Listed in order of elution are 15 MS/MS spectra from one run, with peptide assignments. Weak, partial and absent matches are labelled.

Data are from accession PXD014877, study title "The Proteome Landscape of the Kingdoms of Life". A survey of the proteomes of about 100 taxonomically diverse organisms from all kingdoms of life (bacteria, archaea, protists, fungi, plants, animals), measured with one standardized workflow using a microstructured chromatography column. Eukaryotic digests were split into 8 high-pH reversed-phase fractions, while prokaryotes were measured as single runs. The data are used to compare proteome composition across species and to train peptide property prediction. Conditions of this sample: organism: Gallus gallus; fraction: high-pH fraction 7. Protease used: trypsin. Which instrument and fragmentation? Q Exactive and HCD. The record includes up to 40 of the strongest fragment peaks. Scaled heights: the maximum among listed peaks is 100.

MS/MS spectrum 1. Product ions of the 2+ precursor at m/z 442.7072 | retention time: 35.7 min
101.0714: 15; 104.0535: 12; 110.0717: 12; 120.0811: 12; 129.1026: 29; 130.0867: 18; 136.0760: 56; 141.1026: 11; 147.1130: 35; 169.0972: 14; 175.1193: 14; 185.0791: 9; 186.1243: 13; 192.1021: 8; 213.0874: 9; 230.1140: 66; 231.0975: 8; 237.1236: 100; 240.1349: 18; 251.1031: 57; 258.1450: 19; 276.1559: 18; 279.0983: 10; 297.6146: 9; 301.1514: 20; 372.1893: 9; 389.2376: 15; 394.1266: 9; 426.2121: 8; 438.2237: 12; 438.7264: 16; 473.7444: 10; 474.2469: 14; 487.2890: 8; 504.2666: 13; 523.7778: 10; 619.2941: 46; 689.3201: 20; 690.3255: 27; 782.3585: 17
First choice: TYDDIEK with an M+1 precursor
Match probability: 99%
Chemical formula: C38H58N8O16; Matched intensity: 54%; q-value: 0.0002
Peaks accounted for: 129.1026 [y1-H2O]; 130.0867 [y1-NH3]; 136.0760 [Imm-Y]; 147.1130 [y1]; 237.1236 [a2]; 251.1031 [int. YD-CO]; 258.1450 [y2-H2O]; 276.1559 [y2]; 279.0983 [int. YD]; 389.2376 [y3]; 394.1266 [int. YDD]; 504.2666 [y4]; 619.2941 [y5]; 782.3585 [y6]

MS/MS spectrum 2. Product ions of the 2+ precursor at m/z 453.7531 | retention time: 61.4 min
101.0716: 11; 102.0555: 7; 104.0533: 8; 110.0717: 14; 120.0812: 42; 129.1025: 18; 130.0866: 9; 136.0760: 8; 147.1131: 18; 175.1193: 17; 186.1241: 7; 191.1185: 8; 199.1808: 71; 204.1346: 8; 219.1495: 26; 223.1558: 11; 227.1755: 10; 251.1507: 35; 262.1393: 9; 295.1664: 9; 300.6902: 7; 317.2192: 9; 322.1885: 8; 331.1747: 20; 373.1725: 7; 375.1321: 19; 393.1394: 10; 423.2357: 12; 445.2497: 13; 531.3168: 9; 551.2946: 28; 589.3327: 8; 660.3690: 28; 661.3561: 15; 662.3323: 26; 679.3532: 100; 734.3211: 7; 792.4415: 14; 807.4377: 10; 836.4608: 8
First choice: VFAINNTK
Match probability: 75%
Peaks accounted for: 120.0812 [Imm-F]; 129.1025 [y1-H2O]; 130.0866 [y1-NH3]; 147.1131 [y1]; 219.1495 [a2]; 295.1664 [y5++]; 589.3327 [y5]; 660.3690 [y6]; 807.4377 [y7]

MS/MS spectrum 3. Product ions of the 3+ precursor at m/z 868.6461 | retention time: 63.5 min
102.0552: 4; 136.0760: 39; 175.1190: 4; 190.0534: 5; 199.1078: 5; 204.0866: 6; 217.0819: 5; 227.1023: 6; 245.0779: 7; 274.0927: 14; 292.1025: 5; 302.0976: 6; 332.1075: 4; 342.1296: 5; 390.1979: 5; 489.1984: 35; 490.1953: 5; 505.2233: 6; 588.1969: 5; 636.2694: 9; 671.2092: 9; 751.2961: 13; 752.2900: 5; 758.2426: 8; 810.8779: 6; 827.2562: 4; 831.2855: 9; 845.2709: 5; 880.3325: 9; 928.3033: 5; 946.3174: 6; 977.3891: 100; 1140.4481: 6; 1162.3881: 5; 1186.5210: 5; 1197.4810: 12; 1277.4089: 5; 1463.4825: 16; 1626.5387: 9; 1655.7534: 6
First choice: GHDDDMSSTSEDEGYPEDMDQDK with an M+1 precursor
Match probability: 99%
Chemical formula: C101H147N27O50S2; Matched intensity: 85%; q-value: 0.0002
Peaks accounted for: 102.0552 [Imm-E]; 136.0760 [Imm-Y]; 199.1078 [int. PE-CO]; 217.0819 [int. SE]; 227.1023 [int. PE]; 245.0779 [int. ED]; 292.1025 [b3-H2O]; 302.0976 [int. DEG]; 332.1075 [int. SED]; 342.1296 [int. PED]; 390.1979 [y3]; 489.1984 [y8++]; 505.2233 [y4]; 588.1969 [int. PEDMD]; 636.2694 [y5]; 671.2092 [b6]; 751.2961 [y6]; 758.2426 [b7]; 827.2562 [b8-H2O]; 845.2709 [b8]; 880.3325 [y7]; 928.3033 [b9-H2O]; 946.3174 [b9]; 977.3891 [y8]; 1140.4481 [y9]; 1162.3881 [b11]; 1197.4810 [y10]; 1277.4089 [b12]; 1463.4825 [b14]; 1626.5387 [b15]

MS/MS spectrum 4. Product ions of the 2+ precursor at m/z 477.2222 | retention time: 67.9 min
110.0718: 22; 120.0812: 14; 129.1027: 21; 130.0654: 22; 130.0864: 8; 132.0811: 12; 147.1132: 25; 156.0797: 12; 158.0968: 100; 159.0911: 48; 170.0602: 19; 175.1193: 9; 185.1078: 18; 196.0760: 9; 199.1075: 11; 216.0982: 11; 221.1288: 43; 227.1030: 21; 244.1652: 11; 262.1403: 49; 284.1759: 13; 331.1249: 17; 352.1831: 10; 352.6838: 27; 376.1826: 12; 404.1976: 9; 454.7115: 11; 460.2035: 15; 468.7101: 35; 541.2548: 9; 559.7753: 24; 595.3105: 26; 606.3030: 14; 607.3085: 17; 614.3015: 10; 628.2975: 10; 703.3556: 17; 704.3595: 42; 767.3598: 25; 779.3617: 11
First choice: WGDWRPH
Match probability: 35%
Peaks accounted for: 110.0718 [Imm-H]; 156.0797 [y1]; 159.0911 [Imm-W]; 468.7101 [parent-NH3++]; 595.3105 [y4]; 767.3598 [y6]

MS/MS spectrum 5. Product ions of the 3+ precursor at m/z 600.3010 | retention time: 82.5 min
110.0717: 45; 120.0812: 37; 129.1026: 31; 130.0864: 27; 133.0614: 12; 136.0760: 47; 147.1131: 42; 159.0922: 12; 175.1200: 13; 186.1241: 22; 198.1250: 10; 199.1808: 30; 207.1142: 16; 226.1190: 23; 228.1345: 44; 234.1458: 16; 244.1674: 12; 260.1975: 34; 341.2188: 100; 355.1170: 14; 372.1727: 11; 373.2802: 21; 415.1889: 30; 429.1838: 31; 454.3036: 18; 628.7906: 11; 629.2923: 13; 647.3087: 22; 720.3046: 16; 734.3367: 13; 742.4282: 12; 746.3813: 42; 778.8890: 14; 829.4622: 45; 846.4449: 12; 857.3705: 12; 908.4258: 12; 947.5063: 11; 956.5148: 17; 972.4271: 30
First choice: GK[Carbamidomethyl]C[Carbamidomethyl]TTDHISAAGPWLK
Match probability: 60%
Close rivals: [Carbamidomethyl]-GKC[Carbamidomethyl]TTDHISAAGPWLK [10%]
The peaks do not settle the modification site.
Peaks accounted for (best match): 110.0717 [Imm-H]; 129.1026 [y1-H2O]; 130.0864 [y1-NH3]; 147.1131 [y1]; 159.0922 [Imm-W]; 226.1190 [b2-NH3]; 260.1975 [y2]; 429.1838 [b7++]; 628.7906 [b12++]; 629.2923 [b12++ M+1]; 720.3046 [b6]; 742.4282 [y7]; 778.8890 [y14++]; 829.4622 [y8]; 857.3705 [b7]

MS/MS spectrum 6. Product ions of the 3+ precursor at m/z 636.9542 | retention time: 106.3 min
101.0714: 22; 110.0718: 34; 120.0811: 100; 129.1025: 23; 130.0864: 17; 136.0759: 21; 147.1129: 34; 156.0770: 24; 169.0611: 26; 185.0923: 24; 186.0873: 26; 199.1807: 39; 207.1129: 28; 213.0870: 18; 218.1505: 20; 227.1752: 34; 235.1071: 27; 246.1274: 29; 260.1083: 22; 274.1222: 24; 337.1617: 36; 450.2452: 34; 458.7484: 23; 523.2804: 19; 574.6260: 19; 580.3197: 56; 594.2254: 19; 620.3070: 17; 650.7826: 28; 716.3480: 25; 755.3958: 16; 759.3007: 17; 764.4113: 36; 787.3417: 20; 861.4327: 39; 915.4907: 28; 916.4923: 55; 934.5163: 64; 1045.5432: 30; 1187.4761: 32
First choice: FSVC[Carbamidomethyl]LLGDQQHC[Carbamidomethyl]DEAK with an M+2 precursor
Match probability: 90%
Chemical formula: C79H123N23O28S2; Matched intensity: 32%; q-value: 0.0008
Peaks accounted for: 101.0714 [Imm-Q]; 110.0718 [Imm-H]; 120.0811 [Imm-F]; 129.1025 [y1-H2O]; 130.0864 [y1-NH3]; 147.1129 [y1]; 207.1129 [a2]; 218.1505 [y2]; 235.1071 [b2]; 650.7826 [y11++]; 787.3417 [y13++]; 1187.4761 [y10]

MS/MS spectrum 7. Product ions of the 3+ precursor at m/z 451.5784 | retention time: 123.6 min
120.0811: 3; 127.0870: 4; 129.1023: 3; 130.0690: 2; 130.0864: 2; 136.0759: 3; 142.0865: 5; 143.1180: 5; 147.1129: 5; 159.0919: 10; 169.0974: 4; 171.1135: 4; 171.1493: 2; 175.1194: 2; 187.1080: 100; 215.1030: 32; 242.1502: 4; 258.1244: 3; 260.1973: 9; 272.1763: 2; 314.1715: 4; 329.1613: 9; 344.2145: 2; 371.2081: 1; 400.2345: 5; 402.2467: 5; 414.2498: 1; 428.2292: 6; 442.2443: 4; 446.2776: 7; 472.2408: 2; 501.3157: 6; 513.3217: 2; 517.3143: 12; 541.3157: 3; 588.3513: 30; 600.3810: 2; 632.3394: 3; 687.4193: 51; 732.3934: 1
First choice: YATDLTSVVLNR with an M+1 precursor
Match probability: 70%
Peaks accounted for: 136.0759 [Imm-Y]; 175.1194 [y1]; 344.2145 [y6++]; 402.2467 [y3]; 501.3157 [y4]; 600.3810 [y5]; 687.4193 [y6]

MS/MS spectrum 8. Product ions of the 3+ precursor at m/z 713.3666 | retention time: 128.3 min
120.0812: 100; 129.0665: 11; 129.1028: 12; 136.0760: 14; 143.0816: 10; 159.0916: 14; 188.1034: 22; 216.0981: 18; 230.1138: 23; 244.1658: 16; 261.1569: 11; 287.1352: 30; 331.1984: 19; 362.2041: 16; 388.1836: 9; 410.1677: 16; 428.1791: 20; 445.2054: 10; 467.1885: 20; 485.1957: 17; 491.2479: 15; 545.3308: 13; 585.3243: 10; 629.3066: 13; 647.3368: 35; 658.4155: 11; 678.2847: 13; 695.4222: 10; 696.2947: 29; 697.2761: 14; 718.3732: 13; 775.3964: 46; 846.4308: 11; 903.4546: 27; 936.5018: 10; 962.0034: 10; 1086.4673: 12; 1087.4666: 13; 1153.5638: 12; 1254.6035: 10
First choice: NTGEIK[Carbamidomethyl]ALTGC[Carbamidomethyl]DYLTISPK
Match probability: 35%
Peaks accounted for: 129.1028 [y1-H2O]; 136.0760 [Imm-Y]; 188.1034 [a2]; 216.0981 [b2]; 244.1658 [y2]; 331.1984 [y3]; 545.3308 [y5]; 658.4155 [y6]; 936.5018 [y8]; 962.0034 [y17++]; 1153.5638 [y10]; 1254.6035 [y11]

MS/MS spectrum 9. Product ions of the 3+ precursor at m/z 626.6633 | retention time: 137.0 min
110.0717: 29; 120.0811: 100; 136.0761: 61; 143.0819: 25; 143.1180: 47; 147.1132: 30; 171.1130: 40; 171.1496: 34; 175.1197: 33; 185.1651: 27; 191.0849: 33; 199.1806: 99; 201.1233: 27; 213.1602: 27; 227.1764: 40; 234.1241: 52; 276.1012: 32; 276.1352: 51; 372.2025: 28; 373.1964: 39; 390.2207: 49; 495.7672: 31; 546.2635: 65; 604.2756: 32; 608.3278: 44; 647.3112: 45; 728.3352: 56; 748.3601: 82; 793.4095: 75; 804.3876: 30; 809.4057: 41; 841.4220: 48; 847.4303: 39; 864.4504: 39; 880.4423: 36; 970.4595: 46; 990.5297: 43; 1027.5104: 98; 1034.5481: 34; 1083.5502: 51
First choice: VVSQFQDILVTTGGEQR with an M+1 precursor
Match probability: 90%
Chemical formula: C81H133N23O28; Matched intensity: 23%; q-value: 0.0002
Peaks accounted for: 120.0811 [Imm-F]; 171.1496 [a2]; 175.1197 [y1]; 546.2635 [y5]; 647.3112 [y6]; 748.3601 [y7]; 804.3876 [b7]; 847.4303 [y8]

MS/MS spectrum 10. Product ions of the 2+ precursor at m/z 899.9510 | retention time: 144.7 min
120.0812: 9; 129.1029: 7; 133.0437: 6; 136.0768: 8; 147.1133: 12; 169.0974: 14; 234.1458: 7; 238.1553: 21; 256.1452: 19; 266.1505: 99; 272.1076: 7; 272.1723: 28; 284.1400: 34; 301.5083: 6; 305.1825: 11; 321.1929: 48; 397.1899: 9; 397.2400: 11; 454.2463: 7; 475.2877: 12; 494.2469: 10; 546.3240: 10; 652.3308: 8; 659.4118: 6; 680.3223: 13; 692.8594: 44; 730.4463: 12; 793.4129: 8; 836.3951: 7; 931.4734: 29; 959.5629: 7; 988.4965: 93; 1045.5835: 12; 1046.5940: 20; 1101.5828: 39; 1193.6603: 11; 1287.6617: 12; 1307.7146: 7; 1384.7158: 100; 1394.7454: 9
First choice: MSANSNFSEVALAGLASK with an M+2 precursor
Match probability: 90%
Chemical formula: C76H125N21O27S; Matched intensity: 15%; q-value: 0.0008
Peaks accounted for: 120.0812 [Imm-F]; 129.1029 [y1-H2O]; 147.1133 [y1]; 234.1458 [y2]; 272.1076 [b3-H2O]; 305.1825 [y3]; 475.2877 [y5]; 546.3240 [y6]; 659.4118 [y7]; 730.4463 [y8]; 1045.5835 [y11]; 1046.5940 [y11 M+1]

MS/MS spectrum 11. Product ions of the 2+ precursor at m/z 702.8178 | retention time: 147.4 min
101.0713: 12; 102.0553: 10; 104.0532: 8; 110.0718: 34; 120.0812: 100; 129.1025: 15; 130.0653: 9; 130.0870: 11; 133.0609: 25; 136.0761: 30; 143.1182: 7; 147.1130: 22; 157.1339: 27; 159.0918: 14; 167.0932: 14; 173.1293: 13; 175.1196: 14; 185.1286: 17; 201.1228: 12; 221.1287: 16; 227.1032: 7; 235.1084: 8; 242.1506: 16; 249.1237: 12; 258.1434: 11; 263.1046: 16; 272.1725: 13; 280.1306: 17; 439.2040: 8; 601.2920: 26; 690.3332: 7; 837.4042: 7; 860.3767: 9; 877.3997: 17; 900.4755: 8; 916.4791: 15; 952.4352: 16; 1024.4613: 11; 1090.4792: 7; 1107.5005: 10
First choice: QVHGGPWDFTFN
Match probability: 75%
Peaks accounted for: 101.0713 [a1]; 110.0718 [Imm-H]; 120.0812 [Imm-F]; 133.0609 [y1]; 159.0918 [Imm-W]; 221.1287 [int. FT-CO]; 249.1237 [int. FT]; 263.1046 [y2-NH3]; 280.1306 [y2]; 439.2040 [b8++]; 860.3767 [b8-NH3]; 877.3997 [b8]; 1024.4613 [b9]; 1107.5005 [b10-H2O]

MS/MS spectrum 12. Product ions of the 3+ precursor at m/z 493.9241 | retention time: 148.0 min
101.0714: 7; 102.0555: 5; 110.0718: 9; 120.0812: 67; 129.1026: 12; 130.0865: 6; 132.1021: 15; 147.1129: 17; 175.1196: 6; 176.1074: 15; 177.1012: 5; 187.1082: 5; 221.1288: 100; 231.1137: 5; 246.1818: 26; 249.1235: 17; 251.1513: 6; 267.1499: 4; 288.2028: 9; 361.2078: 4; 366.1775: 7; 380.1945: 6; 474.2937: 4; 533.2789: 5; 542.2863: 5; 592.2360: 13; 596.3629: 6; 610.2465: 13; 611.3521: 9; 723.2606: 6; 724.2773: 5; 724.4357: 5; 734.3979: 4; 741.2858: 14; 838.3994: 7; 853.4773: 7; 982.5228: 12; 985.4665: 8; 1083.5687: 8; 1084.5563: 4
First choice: TFFTEELHLDVK with an M+1 precursor
Match probability: 99%
Chemical formula: C69H103N15O21; Matched intensity: 70%; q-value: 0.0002
Peaks accounted for: 102.0555 [Imm-E]; 110.0718 [Imm-H]; 120.0812 [Imm-F]; 129.1026 [y1-H2O]; 130.0865 [y1-NH3]; 147.1129 [y1]; 221.1288 [a2]; 231.1137 [b2-H2O]; 246.1818 [y2]; 249.1235 [b2]; 251.1513 [int. LH]; 361.2078 [y3]; 366.1775 [int. HLD]; 380.1945 [int. ELH]; 474.2937 [y4]; 533.2789 [y9-H2O++]; 542.2863 [y9++]; 611.3521 [y5]; 724.4357 [y6]; 853.4773 [y7]; 982.5228 [y8]; 1083.5687 [y9]

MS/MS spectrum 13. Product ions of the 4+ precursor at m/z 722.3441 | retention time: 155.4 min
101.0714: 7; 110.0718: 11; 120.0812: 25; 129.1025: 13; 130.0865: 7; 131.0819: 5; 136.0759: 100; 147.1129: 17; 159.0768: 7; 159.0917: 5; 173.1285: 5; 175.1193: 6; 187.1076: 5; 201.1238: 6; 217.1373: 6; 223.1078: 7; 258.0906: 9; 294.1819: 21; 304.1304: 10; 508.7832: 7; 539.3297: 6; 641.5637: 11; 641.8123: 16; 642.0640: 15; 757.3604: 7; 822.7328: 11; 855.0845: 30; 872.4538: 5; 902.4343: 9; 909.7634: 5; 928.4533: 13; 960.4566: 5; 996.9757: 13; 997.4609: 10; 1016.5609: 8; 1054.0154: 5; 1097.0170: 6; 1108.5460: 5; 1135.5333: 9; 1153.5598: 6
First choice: ASYPC[Carbamidomethyl]LSLHGGIDQYDRDSIINDFK with an M+2 precursor
Match probability: 90%
Chemical formula: C126H190N34O42S; Matched intensity: 78%; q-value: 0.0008
Peaks accounted for: 101.0714 [Imm-Q]; 110.0718 [Imm-H]; 120.0812 [Imm-F]; 129.1025 [y1-H2O]; 130.0865 [y1-NH3]; 131.0819 [a2]; 136.0759 [Imm-Y]; 147.1129 [y1]; 159.0768 [b2]; 173.1285 [int. LS-CO]; 201.1238 [int. LS]; 258.0906 [int. PC[Carbamidomethyl]]; 294.1819 [y2]; 304.1304 [b3-H2O]; 641.5637 [y22++++]; 641.8123 [y22++++ M+1]; 642.0640 [y22++++ M+2]; 757.3604 [y12++]; 822.7328 [y21+++]; 855.0845 [y22+++]; 928.4533 [y16++]; 996.9757 [y17++]; 1097.0170 [y19++]; 1153.5598 [y20++]

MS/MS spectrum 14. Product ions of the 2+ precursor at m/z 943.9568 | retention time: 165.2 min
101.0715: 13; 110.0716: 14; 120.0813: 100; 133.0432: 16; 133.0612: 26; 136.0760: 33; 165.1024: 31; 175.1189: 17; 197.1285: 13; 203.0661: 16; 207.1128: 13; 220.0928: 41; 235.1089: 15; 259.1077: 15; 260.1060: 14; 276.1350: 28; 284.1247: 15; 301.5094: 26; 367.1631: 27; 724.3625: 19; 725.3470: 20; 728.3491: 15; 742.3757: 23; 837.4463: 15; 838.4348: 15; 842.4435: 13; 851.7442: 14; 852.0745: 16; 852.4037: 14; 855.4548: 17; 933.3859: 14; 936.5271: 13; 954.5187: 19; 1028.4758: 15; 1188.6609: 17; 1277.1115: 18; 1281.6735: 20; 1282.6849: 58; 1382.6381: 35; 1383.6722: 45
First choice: QTVADQVLVGSYC[Carbamidomethyl]VFSN
Match probability: 90%
Chemical formula: C82H127N21O28S; Precursor error: +5.8 ppm; Matched intensity: 52%; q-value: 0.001
Peaks accounted for: 101.0715 [a1]; 120.0813 [Imm-F]; 133.0432 [Imm-C(cam)]; 133.0612 [y1]; 136.0760 [Imm-Y]; 203.0661 [y2-NH3]; 207.1128 [int. FS-CO]; 220.0928 [y2]; 235.1089 [int. FS]; 260.1060 [int. C[Carbamidomethyl]V]; 367.1631 [y3]; 724.3625 [b7-H2O]; 725.3470 [b7-NH3]; 742.3757 [b7]; 837.4463 [b8-H2O]; 838.4348 [b8-NH3]; 855.4548 [b8]; 933.3859 [y8]; 936.5271 [b9-H2O]; 954.5187 [b9]

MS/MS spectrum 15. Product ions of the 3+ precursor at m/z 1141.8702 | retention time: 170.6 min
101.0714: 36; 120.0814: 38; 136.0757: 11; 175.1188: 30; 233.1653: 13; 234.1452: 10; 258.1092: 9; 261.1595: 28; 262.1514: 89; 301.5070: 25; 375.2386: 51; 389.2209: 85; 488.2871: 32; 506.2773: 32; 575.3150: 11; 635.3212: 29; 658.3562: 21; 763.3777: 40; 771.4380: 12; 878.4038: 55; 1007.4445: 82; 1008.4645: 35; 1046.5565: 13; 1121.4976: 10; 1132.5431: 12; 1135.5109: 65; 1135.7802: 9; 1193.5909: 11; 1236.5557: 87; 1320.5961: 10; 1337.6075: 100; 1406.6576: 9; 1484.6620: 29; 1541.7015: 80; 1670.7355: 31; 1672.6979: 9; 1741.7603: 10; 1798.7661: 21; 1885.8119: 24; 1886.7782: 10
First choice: LFQVSTLDAAM[Oxidation]SGSLSGAEGFTTQEDQEMLSR with an M+1 precursor
Match probability: 90%
Chemical formula: C143H228N38O55S2; Matched intensity: 90%; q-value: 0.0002
Peaks accounted for: 101.0714 [Imm-Q]; 120.0814 [Imm-F]; 175.1188 [y1]; 233.1653 [a2]; 258.1092 [int. QE]; 261.1595 [b2]; 262.1514 [y2]; 375.2386 [y3]; 389.2209 [b3]; 488.2871 [b4]; 506.2773 [y4]; 575.3150 [b5]; 635.3212 [y5]; 658.3562 [b6-H2O]; 763.3777 [y6]; 771.4380 [b7-H2O]; 878.4038 [y7]; 1007.4445 [y8]; 1046.5565 [b10]; 1135.5109 [y9]; 1193.5909 [b11]; 1236.5557 [y10]; 1320.5961 [b13-NH3]; 1337.6075 [y11]; 1406.6576 [b14-H2O]; 1484.6620 [y12]; 1541.7015 [y13]; 1670.7355 [y14]; 1741.7603 [y15]; 1798.7661 [y16]; 1885.8119 [y17]